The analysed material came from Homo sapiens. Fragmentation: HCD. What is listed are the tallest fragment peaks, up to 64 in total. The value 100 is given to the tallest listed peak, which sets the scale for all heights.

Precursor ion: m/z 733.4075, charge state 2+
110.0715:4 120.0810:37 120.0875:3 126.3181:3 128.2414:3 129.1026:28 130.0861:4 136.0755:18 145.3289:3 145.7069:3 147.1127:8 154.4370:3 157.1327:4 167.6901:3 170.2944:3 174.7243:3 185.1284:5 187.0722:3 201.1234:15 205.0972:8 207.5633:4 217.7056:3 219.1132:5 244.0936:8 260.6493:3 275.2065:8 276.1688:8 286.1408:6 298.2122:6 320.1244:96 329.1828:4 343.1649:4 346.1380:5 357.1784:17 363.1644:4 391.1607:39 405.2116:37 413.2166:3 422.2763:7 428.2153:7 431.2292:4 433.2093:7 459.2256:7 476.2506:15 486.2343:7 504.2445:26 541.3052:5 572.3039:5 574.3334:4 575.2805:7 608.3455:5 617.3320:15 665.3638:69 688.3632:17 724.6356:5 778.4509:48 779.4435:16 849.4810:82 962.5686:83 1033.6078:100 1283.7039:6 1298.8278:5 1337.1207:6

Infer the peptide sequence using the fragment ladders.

Converting the precursor at m/z 733.4075 (2+) to neutral mass gives 1464.800 Da.

y series from the C-terminal end, starting value H2O + H+ (19.018):
y1 147.1127: +128.0949 = K
y2 275.2065: +128.0938 = K
y3 422.2763: +147.0698 = F
y 608.3455: +186.0692 = a gap, perhaps W, or A + D, or E + G
y 665.3638: +57.0183 = G
y 778.4509: +113.0871 = L/I
y 849.4810: +71.0301 = A
y 962.5686: +113.0876 = L/I
y 1033.6078: +71.0392 = A
Going from the last y ion to the whole peptide (MH+): 432.20 = a gap of unknown composition

We read the b series from the N-terminus, starting from a proton (1.007):
b2 205.0972: +204.0899 = a gap, perhaps F + G
b3 320.1244: +115.0272 = D
b4 433.2093: +113.0849 = L/I
b5 504.2445: +71.0352 = A
b6 617.3320: +113.0875 = L/I
b7 688.3632: +71.0312 = A

Combined: <204.0899>DLALALG<186.0692>FKK. These steps give only the mass of each gap. L stands for leucine or isoleucine, which have the same mass.

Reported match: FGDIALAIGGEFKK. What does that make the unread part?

204.0899 = FG (calculated 204.090)
186.0692 = GE (calculated 186.064)
Peptide mass: 1464.798 Da (calculated).

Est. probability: 99%
Assignments: imm F at 120.0810, y1-H2O at 129.1026, y1-NH3 at 130.0861, y1 at 147.1127, int IA-CO at 157.1327, int IA at 185.1284, int GE at 187.0722, b2 at 205.0972, int GGE at 244.0936, y2 at 275.2065, int FK at 276.1688, int GDI at 286.1408, int IAL at 298.2122, b3 at 320.1244, int GDIA at 357.1784, int GGEF at 391.1607, a4 at 405.2116, y3 at 422.2763, b4 at 433.2093, a5 at 476.2506, b5-H2O at 486.2343, b5 at 504.2445, y5 at 608.3455, b6 at 617.3320, y6 at 665.3638, b7 at 688.3632, y7 at 778.4509, y8 at 849.4810, y9 at 962.5686, y10 at 1033.6078